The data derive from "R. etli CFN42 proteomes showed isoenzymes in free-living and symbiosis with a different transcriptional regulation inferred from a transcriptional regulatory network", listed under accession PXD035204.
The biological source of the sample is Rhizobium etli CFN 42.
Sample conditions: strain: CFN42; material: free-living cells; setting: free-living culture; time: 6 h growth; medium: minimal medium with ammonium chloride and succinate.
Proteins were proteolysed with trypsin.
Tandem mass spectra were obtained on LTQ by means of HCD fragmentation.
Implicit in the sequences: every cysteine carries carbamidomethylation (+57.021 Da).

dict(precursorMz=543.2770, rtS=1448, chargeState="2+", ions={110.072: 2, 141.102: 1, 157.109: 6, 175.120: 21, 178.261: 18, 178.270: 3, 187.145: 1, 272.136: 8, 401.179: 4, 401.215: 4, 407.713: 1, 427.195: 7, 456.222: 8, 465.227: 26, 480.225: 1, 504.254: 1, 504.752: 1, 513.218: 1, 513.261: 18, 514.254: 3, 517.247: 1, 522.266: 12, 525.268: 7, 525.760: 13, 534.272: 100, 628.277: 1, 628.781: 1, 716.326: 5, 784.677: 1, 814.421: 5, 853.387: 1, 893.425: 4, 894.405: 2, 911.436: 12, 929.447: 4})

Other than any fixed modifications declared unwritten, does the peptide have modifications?
None to report.

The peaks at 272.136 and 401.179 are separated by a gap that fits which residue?
Measured gap 129.043 versus residue mass 129.043: a match to glutamate (E).

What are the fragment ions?
175.120 y1 | 401.215 y3 | 814.421 y6 | 407.713 y6^2 | 929.447 y7 | 465.227 y7^2 | 272.136 b2 | 401.179 b3 | 911.436 b7 | 456.222 b7^2 | 157.109 y1-H2O | 893.425 b7-H2O | 894.405 b7-NH3 | 534.272 p-H2O^2

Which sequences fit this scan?
RDEQRPER
Conf.: 95%

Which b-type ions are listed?
b2, b3 and b7.

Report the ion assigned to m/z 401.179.
The identity of the m/z 401.179 peak is b3: the first 3 residues (RDE), charge 1+.